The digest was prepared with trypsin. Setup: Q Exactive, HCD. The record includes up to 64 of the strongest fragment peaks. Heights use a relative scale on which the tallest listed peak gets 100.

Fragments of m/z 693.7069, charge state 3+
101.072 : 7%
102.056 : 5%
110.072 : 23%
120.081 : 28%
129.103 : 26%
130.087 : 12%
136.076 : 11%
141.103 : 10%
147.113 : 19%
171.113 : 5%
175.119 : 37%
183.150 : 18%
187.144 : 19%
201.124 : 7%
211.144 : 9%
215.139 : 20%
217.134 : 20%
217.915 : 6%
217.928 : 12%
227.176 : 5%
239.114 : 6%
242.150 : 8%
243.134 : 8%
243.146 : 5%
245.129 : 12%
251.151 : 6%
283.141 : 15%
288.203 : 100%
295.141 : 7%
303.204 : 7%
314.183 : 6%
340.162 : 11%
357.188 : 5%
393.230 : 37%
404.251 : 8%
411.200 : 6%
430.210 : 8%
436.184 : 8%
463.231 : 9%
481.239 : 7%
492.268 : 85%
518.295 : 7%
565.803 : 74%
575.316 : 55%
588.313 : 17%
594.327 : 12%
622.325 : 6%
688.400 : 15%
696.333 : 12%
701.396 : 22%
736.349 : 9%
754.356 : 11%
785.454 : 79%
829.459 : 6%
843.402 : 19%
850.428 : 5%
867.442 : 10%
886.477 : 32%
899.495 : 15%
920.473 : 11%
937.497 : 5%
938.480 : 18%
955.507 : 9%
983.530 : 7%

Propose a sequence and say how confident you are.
{"ELTHLC(cam)LAK(gg)NPIGNTGVK": 0.99}

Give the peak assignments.
102.056 (a1); 110.072 (imm(H)); 129.103 (y1-H2O); 130.087 (y1-NH3); 147.113 (y1); 215.139 (a2); 243.134 (b2); 303.204 (y3); 393.230 (y8^2); 404.251 (y4); 463.231 (b4-H2O); 481.239 (b4); 518.295 (y5); 575.316 (y6); 594.327 (b5); 688.400 (y7); 736.349 (b6-H2O); 754.356 (b6); 785.454 (y8); 867.442 (b7); 899.495 (y9); 920.473 (b8-H2O); 938.480 (b8)

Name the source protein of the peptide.
NACHT, LRR and PYD domains-containing protein 2 (NLRP2, Q9NX02), residues 869 to 886.

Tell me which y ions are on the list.
y1, y3, y4, y5, y6, y7, y8 and y9.

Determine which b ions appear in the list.
b2, b4, b5, b6, b7 and b8.

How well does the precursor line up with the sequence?
From the calculated m/z, 693.7054, an error of +2.2 ppm follows.